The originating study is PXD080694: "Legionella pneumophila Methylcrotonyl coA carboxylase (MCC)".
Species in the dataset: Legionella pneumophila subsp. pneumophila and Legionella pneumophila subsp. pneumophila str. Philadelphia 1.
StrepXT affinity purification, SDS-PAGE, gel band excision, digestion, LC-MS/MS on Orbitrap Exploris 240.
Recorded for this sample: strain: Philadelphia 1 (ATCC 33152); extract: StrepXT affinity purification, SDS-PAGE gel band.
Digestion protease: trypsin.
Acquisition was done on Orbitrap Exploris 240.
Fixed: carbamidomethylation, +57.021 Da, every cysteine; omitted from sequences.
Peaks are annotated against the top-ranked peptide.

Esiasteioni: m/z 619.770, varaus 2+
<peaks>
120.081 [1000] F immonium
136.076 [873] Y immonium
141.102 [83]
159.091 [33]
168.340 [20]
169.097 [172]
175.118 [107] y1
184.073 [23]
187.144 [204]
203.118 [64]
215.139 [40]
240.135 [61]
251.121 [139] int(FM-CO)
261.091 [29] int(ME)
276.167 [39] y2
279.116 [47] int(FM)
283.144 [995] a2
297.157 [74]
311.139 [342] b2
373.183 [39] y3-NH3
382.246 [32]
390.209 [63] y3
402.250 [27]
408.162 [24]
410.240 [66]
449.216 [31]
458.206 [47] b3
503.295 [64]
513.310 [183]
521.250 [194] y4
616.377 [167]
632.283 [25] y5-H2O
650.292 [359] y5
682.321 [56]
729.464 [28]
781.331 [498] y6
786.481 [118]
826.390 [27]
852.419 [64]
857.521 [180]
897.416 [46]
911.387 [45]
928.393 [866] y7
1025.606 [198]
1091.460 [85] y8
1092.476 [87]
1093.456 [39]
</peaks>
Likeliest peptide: FYFMEMNTR
Conf.: very strong
PTMs: none | Formula: C56H79N13O15S2 | Intensity explained: 72% | Bonds covered: 8 of 8 | From protein: Biotin carboxylase (lpg1829, Q5ZUG9) | Location: 307-315 | Species: Legionella pneumophila | Measured neutral mass: 1237.525 Da